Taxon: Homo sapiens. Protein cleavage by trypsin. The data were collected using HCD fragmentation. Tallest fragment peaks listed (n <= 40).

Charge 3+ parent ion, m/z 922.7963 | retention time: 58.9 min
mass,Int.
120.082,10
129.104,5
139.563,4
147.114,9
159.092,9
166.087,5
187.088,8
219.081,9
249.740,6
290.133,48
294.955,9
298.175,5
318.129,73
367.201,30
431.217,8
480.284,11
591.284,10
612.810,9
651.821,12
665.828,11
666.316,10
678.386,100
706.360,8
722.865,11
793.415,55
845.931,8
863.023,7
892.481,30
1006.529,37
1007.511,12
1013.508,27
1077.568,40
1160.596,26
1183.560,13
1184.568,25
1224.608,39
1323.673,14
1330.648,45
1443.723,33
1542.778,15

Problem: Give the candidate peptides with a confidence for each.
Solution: MWISSAEHAGLFLVM(ox)ANVDPTIGYK
Reliability: 0.99

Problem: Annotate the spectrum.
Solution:
120.082 → F immonium
129.104 → y1-H2O
147.114 → y1
159.092 → W immonium
219.081 → int M(ox)A
290.133 → a2
318.129 → b2
367.201 → y3
431.217 → b3
480.284 → y4
612.810 → y11++
665.828 → b12++
678.386 → y6
793.415 → y7
892.481 → y8
1006.529 → y9
1077.568 → y10
1183.560 → b11
1224.608 → y11
1323.673 → y12
1330.648 → b12
1443.723 → b13
1542.778 → b14

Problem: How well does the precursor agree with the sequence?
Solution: The computed m/z is 922.7925; the error is therefore +4.1 ppm.

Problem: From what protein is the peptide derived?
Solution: Short/branched chain specific acyl-CoA dehydrogenase, mitochondrial (ACADSB, P45954), residues 206 to 230.

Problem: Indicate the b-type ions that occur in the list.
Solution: b2, b3, b11, b12, b13 and b14.